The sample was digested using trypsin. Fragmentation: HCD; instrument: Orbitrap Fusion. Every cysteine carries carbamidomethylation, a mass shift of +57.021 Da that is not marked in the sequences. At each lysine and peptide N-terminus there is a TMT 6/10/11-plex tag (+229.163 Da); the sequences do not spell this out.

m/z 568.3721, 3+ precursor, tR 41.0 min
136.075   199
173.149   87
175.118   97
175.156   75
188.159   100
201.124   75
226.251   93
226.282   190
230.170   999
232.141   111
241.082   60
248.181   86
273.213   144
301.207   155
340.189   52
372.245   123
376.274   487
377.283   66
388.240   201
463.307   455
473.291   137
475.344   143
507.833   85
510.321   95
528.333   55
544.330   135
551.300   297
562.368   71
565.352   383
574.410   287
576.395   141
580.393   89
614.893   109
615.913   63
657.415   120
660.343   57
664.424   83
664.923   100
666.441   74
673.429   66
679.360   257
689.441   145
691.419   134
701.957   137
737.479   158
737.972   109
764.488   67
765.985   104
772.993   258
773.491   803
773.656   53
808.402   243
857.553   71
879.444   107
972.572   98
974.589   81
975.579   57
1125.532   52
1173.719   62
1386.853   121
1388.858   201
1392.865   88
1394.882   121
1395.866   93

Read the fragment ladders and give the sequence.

Taking the precursor at m/z 568.3721 with its charge of 3+, we get a neutral mass of 1702.094 Da.

Starting from water plus a proton (19.018), the y series reads from the C-terminus:
y1 376.274: +357.256 = K(+229.16)
y2 475.344: +99.070 = V
y3 574.410: +99.066 = V
y4 689.441: +115.031 = D
What is left from the last y ion to MH+: 1013.66 = a stretch of undetermined residues

b ions read from the N-terminal end; the starting point is a proton (1.007):
b1 301.207: +300.200 = A with the terminal +229.16
b2 372.245: +71.038 = A
b3 473.291: +101.046 = T
b4 544.330: +71.039 = A
b5 657.415: +113.085 = L/I

Across the two ladders, b 657.415 to the complement of y 689.441: 357.25 = K(+229.16)

Calculated mass 1702.096 Da; matched peptide AATALKDVVK. The ladders do not distinguish L from I.

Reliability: 0.99
Fragment ions: tag ion at 230.170, y1 at 376.274, b7^2 at 565.352, y3 at 574.410, b1 at 301.207, y4 at 689.441, a1 at 273.213, y2 at 475.344, y9^2 at 701.957, b3 at 473.291, b4 at 544.330, b2 at 372.245, b5 at 657.415, b8^2 at 614.893, b9^2 iso1 at 664.923, y6^2 at 580.393, b6^2 at 507.833, b9^2 at 664.424, y8^2 at 666.441, parent-H2O^3 at 562.368, y7^2 at 615.913